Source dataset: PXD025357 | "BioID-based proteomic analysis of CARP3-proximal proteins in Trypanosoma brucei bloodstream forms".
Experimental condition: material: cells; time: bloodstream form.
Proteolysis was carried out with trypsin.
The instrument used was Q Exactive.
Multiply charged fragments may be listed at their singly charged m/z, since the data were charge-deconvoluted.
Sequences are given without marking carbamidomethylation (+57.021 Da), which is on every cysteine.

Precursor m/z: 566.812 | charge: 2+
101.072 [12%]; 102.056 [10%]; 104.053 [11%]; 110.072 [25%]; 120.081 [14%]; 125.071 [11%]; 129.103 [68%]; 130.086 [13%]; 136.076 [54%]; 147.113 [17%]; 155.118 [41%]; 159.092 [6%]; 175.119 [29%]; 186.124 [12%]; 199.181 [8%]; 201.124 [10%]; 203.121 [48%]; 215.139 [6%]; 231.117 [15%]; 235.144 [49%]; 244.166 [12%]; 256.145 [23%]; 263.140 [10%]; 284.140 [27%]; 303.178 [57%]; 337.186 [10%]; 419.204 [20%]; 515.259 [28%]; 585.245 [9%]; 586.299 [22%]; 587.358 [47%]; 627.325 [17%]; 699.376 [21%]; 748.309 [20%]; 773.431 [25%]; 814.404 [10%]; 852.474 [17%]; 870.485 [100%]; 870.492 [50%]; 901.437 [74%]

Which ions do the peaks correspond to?
870.485 = y8, 129.103 = y1-H2O, 136.076 = immonium Y, 235.144 = a2, 587.358 = y6, 773.431 = y7, 627.325 = int. PWSAGK, 852.474 = y8-H2O, 147.113 = y1, 130.086 = y1-NH3, 244.166 = y2, 263.140 = b2, 159.092 = immonium W

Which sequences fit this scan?
YVPWSAGKPK
Match confidence: near certain

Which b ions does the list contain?
b2.

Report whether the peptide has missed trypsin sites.
None.